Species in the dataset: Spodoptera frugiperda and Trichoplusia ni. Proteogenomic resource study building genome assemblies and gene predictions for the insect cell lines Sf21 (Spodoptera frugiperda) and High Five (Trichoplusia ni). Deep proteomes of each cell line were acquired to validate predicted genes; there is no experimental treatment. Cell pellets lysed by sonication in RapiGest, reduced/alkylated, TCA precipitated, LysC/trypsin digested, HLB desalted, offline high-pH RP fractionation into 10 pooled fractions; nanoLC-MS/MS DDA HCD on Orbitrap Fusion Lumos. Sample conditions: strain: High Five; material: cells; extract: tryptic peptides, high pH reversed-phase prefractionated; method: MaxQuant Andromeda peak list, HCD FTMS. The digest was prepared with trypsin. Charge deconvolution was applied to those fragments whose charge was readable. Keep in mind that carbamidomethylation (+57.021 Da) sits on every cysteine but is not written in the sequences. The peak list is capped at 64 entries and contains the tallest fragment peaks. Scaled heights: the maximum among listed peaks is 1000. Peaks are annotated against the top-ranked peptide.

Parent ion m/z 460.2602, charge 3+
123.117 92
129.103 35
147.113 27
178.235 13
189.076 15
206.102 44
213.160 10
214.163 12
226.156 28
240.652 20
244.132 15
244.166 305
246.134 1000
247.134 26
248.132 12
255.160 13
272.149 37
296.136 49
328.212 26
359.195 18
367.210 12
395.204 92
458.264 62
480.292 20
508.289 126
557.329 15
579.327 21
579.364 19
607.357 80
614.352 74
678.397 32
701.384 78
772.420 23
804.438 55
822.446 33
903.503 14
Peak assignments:
y1 +K: 147.113
y2 +P: 244.166
y3 +D: 359.195
y4 +V: 458.264
y5 +V: 557.329
y6 +G: 614.352
y7 +S: 701.384
y8 +A: 772.420
b3 +TGH: 296.136
b4 +V: 395.204
b5 +I: 508.289
b6 +V: 607.357
b7 +A: 678.397
b9 +SG: 822.446
y1-18: 129.103
y2-18: 226.156
b9-18: 804.438
b10-18: 903.503
a4: 367.210
a5: 480.292
a6: 579.364
internal VI: 213.160
internal SGV: 244.132
Rank 1: TGHVIVASGVVDPK
Estimated confidence: near certain, 99%
Molecular formula: C61H103N17O19 | Share of listed intensity explained: 48% | Cleavages seen: 11 of 13 | Organism: Trichoplusia ni | Neutral mass: 1377.759 Da